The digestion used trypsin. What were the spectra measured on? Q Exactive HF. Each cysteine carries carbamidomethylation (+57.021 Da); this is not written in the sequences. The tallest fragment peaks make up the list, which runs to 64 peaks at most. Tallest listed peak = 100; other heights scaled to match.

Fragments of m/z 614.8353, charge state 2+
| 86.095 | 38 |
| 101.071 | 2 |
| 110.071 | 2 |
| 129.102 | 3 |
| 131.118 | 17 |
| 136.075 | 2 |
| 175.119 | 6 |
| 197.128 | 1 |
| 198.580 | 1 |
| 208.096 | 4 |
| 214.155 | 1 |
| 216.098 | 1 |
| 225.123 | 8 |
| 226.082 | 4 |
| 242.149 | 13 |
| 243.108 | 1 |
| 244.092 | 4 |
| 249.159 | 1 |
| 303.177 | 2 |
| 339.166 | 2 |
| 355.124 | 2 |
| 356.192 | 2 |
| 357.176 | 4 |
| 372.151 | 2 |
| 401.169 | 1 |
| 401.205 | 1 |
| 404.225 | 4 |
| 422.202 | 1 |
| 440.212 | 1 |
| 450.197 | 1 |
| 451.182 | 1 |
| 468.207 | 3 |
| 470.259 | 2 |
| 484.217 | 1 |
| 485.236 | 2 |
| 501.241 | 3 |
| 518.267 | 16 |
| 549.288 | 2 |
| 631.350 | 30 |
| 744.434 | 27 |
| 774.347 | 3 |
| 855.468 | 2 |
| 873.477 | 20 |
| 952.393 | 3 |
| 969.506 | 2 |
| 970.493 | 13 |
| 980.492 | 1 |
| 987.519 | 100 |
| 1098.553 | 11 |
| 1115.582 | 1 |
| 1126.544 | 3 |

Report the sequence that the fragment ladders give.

Precursor record: m/z 614.8353 | charge 2+ | neutral mass 1227.656 Da.

From the C-terminus, the y series, with water plus one proton (19.018) as its origin:
y1 175.119: +156.101 = R
y2 303.177: +128.058 = Q
y3 404.225: +101.048 = T
y4 518.267: +114.042 = N
y5 631.350: +113.083 = L/I
y6 744.434: +113.084 = L/I
y7 873.477: +129.043 = E
y8 987.519: +114.042 = N
y9 1115.582: +128.063 = Q
Whole peptide (MH+) minus the last y ion: 113.08 = L/I

In the b series, reading runs from the N-terminus and begins at a proton (1.007):
b2 242.149: +241.142 = maybe L/I + Q; order not shown
b3 356.192: +114.043 = N
b4 485.236: +129.044 = E

Matched to LQNELLNTQR, 1227.657 Da calc. The mass differences alone cannot distinguish L from I.

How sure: firm
Assignments:
m/z 86.095: immonium L/I
m/z 101.071: immonium Q
m/z 175.119: y1
m/z 214.155: a2
m/z 216.098: int. NT
m/z 225.123: b2-NH3
m/z 226.082: int. NE-H2O
m/z 242.149: b2
m/z 243.108: int. QN
m/z 244.092: int. NE
m/z 303.177: y2
m/z 339.166: b3-NH3
m/z 356.192: b3
m/z 357.176: int. NEL
m/z 372.151: int. QNE
m/z 404.225: y3
m/z 468.207: b4-NH3
m/z 470.259: int. NELL
m/z 485.236: b4
m/z 501.241: y4-NH3
m/z 518.267: y4
m/z 549.288: y9-H2O^2
m/z 631.350: y5
m/z 744.434: y6
m/z 855.468: y7-H2O
m/z 873.477: y7
m/z 969.506: y8-H2O
m/z 970.493: y8-NH3
m/z 987.519: y8
m/z 1098.553: y9-NH3
m/z 1115.582: y9